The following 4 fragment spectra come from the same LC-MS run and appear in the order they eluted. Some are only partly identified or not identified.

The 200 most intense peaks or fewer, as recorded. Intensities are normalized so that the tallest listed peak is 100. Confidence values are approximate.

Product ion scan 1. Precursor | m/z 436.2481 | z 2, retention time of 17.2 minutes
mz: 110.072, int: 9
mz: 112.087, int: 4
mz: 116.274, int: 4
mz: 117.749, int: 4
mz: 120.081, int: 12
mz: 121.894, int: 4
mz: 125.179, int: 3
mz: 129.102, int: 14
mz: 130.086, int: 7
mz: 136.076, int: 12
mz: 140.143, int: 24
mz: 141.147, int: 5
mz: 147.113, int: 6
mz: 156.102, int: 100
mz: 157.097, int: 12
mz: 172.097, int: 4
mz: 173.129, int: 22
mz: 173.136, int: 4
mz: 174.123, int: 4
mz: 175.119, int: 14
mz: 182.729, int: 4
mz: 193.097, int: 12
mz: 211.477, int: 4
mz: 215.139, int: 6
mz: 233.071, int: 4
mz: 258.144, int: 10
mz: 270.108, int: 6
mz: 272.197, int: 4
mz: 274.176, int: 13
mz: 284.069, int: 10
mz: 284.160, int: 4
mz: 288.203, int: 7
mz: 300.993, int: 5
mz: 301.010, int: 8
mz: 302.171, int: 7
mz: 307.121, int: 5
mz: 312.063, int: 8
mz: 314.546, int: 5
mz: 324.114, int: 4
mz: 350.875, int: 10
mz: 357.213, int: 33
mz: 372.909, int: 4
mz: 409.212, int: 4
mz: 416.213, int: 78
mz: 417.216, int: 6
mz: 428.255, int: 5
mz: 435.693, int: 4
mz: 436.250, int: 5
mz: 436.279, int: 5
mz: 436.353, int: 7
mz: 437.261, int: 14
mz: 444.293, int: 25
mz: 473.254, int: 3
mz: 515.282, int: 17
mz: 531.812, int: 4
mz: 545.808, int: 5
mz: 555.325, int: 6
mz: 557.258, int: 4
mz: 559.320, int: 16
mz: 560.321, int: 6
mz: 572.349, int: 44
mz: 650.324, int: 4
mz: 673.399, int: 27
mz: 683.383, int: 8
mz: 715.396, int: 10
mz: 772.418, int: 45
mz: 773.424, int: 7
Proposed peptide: VGK[+72.0211]VPGDK (prob. 75%)
Peak assignments:
416.213: y4
772.418: y7
357.213: b3
515.282: y5
129.102: a2
157.097: b2
715.396: y6
258.144: y5^2
130.086: y1-NH3
773.424: y7 M+1
147.113: y1
417.216: y4 M+1
270.108: int. PGD
436.250: p^2

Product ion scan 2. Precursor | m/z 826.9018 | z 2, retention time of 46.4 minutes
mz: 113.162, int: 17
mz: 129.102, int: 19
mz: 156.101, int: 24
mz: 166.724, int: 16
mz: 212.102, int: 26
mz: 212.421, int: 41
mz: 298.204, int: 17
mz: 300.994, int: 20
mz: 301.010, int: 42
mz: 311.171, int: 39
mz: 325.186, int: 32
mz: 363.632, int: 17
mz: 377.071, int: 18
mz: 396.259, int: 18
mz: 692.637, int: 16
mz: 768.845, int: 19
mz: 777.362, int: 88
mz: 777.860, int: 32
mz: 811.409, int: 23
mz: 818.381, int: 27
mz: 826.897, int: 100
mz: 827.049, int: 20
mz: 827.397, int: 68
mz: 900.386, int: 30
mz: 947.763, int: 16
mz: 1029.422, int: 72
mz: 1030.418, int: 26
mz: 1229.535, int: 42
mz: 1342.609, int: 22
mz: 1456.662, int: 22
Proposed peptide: VPNLK[+72.0211]EGDDYQFR (prob. 90%)
Peak assignments:
826.897: p^2
777.362: y12^2
1029.422: y8
827.397: p^2 M+1
1229.535: y9
311.171: b3
325.186: int. PNL
777.860: y12^2 M+1
900.386: y7
818.381: p-NH3^2
1030.418: y8 M+1
212.102: int. PN
1456.662: y11
1342.609: y10
768.845: y12-NH3^2

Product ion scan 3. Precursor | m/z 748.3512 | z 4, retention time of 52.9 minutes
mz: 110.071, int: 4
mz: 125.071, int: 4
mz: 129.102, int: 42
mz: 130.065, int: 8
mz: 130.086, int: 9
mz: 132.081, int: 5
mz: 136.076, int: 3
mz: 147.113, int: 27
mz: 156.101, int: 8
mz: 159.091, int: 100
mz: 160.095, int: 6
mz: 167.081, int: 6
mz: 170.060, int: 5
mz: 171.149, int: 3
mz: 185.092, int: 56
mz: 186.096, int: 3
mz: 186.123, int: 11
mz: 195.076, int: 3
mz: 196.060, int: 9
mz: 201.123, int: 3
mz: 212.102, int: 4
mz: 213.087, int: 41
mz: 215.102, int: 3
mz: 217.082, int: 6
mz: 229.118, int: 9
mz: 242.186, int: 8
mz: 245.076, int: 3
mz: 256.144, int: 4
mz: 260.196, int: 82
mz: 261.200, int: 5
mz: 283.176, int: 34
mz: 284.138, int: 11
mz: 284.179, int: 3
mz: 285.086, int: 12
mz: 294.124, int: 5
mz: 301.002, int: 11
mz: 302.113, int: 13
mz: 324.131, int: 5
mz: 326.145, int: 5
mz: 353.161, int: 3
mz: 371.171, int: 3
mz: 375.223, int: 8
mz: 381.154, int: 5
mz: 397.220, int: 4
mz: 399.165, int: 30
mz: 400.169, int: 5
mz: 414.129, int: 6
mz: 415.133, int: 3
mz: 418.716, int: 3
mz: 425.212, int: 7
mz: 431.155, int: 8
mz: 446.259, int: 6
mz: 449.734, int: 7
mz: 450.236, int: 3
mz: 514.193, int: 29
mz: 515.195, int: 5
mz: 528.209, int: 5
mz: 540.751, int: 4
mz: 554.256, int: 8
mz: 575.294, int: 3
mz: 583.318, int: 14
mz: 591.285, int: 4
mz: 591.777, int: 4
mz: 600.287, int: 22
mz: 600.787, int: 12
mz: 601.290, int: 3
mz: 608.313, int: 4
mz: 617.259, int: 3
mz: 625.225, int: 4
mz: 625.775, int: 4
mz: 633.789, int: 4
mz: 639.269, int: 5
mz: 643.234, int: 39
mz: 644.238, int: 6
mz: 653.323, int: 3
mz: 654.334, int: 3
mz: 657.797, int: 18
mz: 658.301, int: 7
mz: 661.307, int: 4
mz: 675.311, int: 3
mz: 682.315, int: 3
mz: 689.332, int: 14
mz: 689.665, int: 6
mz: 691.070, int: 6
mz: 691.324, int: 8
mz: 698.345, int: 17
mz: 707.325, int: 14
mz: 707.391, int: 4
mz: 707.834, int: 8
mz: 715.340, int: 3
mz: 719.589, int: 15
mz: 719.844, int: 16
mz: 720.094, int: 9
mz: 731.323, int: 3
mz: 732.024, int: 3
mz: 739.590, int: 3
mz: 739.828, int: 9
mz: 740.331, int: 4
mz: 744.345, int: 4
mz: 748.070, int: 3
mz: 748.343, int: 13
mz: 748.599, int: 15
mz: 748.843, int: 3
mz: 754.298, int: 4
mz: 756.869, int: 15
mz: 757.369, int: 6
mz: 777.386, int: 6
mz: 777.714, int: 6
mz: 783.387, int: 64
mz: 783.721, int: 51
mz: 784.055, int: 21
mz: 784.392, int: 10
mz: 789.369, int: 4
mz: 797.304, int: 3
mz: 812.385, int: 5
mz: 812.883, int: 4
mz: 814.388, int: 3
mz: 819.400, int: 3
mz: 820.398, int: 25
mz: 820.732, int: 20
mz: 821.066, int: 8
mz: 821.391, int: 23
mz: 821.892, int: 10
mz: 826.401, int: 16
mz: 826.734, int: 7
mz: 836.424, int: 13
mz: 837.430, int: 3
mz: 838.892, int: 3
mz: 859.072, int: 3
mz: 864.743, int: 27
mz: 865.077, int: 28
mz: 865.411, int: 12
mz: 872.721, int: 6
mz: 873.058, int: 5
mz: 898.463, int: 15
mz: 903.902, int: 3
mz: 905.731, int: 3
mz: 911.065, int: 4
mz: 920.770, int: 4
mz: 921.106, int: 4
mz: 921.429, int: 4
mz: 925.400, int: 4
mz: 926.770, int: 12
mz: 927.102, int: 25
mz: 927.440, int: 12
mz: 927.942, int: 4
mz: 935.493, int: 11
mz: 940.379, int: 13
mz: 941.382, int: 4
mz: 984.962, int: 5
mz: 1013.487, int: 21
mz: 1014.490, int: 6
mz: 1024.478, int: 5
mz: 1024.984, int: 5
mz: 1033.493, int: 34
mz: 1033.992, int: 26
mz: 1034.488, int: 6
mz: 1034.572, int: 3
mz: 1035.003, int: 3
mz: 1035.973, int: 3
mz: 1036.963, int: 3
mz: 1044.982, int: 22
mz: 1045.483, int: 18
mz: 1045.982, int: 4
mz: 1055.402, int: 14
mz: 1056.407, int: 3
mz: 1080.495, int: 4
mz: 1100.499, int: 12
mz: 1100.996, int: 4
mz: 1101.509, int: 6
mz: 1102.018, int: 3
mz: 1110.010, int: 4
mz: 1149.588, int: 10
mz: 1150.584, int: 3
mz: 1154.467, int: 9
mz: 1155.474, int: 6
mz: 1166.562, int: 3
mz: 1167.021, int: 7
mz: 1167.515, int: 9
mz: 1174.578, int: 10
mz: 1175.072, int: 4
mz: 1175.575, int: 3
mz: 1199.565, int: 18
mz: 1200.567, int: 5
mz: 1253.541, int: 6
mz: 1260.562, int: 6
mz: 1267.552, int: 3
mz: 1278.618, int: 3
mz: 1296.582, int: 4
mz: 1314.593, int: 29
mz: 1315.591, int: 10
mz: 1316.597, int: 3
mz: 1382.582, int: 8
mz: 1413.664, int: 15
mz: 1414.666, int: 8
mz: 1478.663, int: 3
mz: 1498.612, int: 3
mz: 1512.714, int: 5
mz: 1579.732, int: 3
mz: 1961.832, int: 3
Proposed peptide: DPWDEPGKPNNVEVVDWDK[+72.0211]DHADLK (prob. 90%)
Peak assignments:
159.091: imm(W)
260.196: y2
783.387: y20^3
185.092: a2
783.721: y20^3 M+1
129.102: y1-H2O
213.087: b2
643.234: b5
1033.493: y17^2
283.176: int. PGK
399.165: b3
514.193: b4
1314.593: y10
865.077: y22^3 M+1
864.743: y22^3
147.113: y1
1033.992: y17^2 M+1
927.102: y23^3 M+1
821.391: y13^2
600.287: y9^2
1013.487: y8
784.055: y20^3 M+2
657.797: y10^2
1199.565: y9
698.345: y6
826.401: y21^3
719.844: y24^4 M+1
1413.664: y11
719.589: y24^4
756.869: y12^2
898.463: y7
689.332: y17^3
583.318: y5
302.113: int. WD
600.787: y9^2 M+1
927.440: y23^3 M+2
926.770: y23^3
865.411: y22^3 M+2
186.123: int. GK
284.138: int. PW
1174.578: y20^2
821.892: y13^2 M+1
1315.591: y10 M+1
784.392: y20^3 M+3
720.094: y24^4 M+2
229.118: int. VE
130.086: y1-NH3
739.828: b13^2
1414.666: y11 M+1
242.186: y2-H2O
554.256: int. PNNVE
431.155: int. WDE
375.223: y3
449.734: y7^2
425.212: int. PNNV
826.734: y21^3 M+1
658.301: y10^2 M+1
757.369: y12^2 M+1
446.259: y4
1014.490: y8 M+1
689.665: y17^3 M+1
644.238: b5 M+1
1034.488: y17^2 M+2
217.082: int. DE-CO
160.095: imm(W) M+1
872.721: b22^3
528.209: int. PWDE
1200.567: y9 M+1
1024.984: y17-H2O^2 M+1
261.200: y2 M+1
984.962: y16^2
400.169: b3 M+1
381.154: b3-H2O
812.385: y13-H2O^2
515.195: b4 M+1
324.131: int. DHA
873.058: b22^3 M+1
326.145: int. PNN
1024.478: y17-H2O^2
925.400: b8
789.369: b14^2
740.331: b13^2 M+1
110.071: imm(H)
625.775: b11^2
256.144: int. PW-CO
1175.072: y20^2 M+1
1296.582: y10-H2O
812.883: y13-H2O^2 M+1
911.065: b23^3
608.313: int. PGKPNN
625.225: b5-H2O
591.777: y9-NH3^2
591.285: y9-H2O^2
212.102: int. PN
397.220: int. GKPN
675.311: b12^2
195.076: b2-H2O
371.171: a3
284.179: int. PGK M+1
601.290: y9^2 M+2
245.076: int. DE
797.304: b7
215.102: int. VD
732.024: y18^3
653.323: int. PNNVEV
1478.663: b13
838.892: b15^2
1316.597: y10 M+2
1175.575: y20^2 M+2
731.323: b13-NH3^2
617.259: b11-NH3^2
186.096: a2 M+1
450.236: y7^2 M+1
201.123: int. VE-CO

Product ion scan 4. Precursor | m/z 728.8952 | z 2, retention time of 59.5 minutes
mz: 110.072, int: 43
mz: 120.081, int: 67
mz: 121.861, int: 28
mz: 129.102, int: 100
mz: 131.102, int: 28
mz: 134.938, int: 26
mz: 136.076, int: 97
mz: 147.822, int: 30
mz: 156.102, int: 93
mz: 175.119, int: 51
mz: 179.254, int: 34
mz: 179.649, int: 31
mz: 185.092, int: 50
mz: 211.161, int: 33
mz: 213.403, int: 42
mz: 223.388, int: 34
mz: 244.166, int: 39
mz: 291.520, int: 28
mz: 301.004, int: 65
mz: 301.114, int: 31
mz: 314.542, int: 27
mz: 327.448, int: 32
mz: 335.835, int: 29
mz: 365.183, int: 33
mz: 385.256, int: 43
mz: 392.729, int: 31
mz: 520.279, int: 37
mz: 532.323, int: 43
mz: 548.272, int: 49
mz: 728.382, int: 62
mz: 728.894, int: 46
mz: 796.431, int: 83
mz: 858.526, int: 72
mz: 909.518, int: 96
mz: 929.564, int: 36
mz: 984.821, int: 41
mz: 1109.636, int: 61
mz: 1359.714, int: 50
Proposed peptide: PSYK[+72.0211]LTYFPIR (prob. 90%)
Peak assignments:
136.076: imm(Y)
909.518: y7
796.431: y6
120.081: imm(F)
1109.636: y8
175.119: y1
185.092: b2
548.272: b4
728.894: p^2
532.323: y4
385.256: y3
520.279: a4

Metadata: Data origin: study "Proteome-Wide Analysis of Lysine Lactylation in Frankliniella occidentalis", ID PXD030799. Origin (species): Frankliniella sp. BIOUG14947-G11. Survey of lysine lactylation across the proteome of the western flower thrips, a vector of plant viruses. Whole thrips proteins were digested and lactylated peptides were enriched with an anti-lactyllysine antibody; there are no experimental groups. Sample details: material: whole insect; extract: anti-lactyllysine immunoaffinity enrichment. Digest: trypsin. Recorded with HCD fragmentation (instrument: Q Exactive HF).